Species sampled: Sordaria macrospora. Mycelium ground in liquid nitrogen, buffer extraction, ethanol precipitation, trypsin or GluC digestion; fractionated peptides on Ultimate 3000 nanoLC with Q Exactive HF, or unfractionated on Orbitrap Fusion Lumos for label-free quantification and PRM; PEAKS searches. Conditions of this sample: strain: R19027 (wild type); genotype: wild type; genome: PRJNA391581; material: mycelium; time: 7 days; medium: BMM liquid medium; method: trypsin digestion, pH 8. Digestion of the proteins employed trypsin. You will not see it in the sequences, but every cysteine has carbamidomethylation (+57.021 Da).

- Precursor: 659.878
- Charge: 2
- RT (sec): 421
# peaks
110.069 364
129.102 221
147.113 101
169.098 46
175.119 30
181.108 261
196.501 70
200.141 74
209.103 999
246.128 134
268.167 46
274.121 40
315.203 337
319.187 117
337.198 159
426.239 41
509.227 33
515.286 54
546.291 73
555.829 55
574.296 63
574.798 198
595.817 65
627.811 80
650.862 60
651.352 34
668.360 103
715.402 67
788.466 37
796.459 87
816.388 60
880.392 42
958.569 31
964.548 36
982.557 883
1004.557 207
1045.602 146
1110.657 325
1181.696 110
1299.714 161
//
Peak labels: imm(H) (110.069); y1-H2O (129.102); y1 (147.113); internal PA (169.098); a2 (181.108); y2-H2O (200.141); b2 (209.103); internal PAV (268.167); y3 (315.203); b3-H2O (319.187); b3 (337.198); y4-H2O (426.239); y5 (515.286); y11^2 (555.829); y7 (715.402); y8-H2O (796.459); y10-H2O (964.548); y10 (982.557); b10 (1004.557); y11 (1110.657); y12 (1181.696)
What it could be:
1) HAKPAVTVAEPAK: 99%
Modifications: none
Formula: C59H99N17O17
Monoisotopic mass: 1317.7405 Da
Share of listed intensity explained: 76%
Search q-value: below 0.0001
Protein match: EDE1 protein (SMACR_08160, A0A8S8ZCT8)
Taxon: Sordaria macrospora
Precursor neutral mass: 1317.741 Da
Termini: one end was not made by the enzyme
Stretches of unproven order: P4-V6, T7-V8, A9-E10, P11-A12